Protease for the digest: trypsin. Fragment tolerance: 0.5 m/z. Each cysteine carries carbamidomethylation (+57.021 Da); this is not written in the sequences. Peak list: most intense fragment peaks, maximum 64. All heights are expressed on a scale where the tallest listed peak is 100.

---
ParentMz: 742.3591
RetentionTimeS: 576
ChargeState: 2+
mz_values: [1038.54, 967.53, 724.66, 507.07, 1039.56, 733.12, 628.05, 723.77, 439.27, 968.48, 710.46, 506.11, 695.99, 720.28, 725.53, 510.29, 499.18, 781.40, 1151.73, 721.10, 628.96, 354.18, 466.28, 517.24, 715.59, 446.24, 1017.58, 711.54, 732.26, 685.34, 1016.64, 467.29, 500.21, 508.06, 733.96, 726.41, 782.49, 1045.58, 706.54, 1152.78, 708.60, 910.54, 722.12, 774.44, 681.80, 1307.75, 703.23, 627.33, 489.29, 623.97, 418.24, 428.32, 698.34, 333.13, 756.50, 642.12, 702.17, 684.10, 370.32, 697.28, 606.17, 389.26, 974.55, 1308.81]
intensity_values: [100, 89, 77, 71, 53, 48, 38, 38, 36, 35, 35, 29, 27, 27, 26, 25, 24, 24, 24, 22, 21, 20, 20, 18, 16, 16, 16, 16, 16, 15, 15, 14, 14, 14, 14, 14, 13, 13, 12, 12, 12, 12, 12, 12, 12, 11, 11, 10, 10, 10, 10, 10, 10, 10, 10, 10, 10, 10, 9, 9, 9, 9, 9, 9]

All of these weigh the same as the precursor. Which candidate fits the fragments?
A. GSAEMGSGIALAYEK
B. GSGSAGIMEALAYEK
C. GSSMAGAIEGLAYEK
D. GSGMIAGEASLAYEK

D: GSGMIAGEASLAYEK. Matching the b and y ions to the spectrum gives 4 for A, 5 for B, 4 for C and 16 for D.

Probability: 99%
Fragment ions: y(3) +YEK 439.27, y(4) +A 510.29, y(6) +SL 710.46, y(7) +A 781.40, y(8) +E 910.54, y(9) +G 967.53, y(10) +A 1038.54, y(11) +I 1151.73, b(4) 333.13, b(5) +I 446.24, b(6) +A 517.24, b(8) +GE 703.23, b(9) +A 774.44, b(11) +SL 974.55, b(12) +A 1045.58, b(5)-18 428.32, b(6)-18 499.18, b(8)-18 685.34, a(5) 418.24, a(6) 489.29, a(12) 1017.58, prec-18^2 733.12, y(6) iso1 711.54, y(7) iso1 782.49, y(9) iso1 968.48, y(10) iso1 1039.56, y(11) iso1 1152.78